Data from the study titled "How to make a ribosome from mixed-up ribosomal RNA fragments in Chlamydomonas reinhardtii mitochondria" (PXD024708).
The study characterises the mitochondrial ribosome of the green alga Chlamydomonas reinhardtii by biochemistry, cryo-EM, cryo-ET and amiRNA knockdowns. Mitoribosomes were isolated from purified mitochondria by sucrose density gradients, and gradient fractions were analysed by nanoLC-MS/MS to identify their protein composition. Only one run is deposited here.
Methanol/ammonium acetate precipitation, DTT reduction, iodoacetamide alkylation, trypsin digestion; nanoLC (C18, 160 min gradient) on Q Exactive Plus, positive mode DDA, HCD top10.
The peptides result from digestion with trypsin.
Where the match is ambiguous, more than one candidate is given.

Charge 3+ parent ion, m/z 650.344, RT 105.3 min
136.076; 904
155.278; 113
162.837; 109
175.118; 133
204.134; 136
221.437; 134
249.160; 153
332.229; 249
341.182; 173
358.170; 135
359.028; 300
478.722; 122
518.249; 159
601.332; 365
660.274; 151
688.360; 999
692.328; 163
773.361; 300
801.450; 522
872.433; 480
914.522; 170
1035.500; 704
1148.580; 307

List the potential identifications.
1. IC[+57.0215]RDDLVYILSGPDKGK [very strong]

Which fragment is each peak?
204.13,y2
332.23,y3
601.33,y6
688.36,y7
801.45,y8
914.52,y9
660.27,b5
773.36,b6
872.43,b7
1035.50,b8
518.25,b8++
1148.58,b9
341.18,internal-PDK
136.08,Imm-Y

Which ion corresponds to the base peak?
Assignment for m/z 688.360: y7, i.e. the last 7 residues (SGPDKGK), charge 1+.

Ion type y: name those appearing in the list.
y2, y3, y6, y7, y8 and y9.

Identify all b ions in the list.
b5, b6, b7, b8 and b9.

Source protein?
KOW domain-containing protein (CHLRE_07g330450v5, A0A2K3DJU3), residues 20 to 36.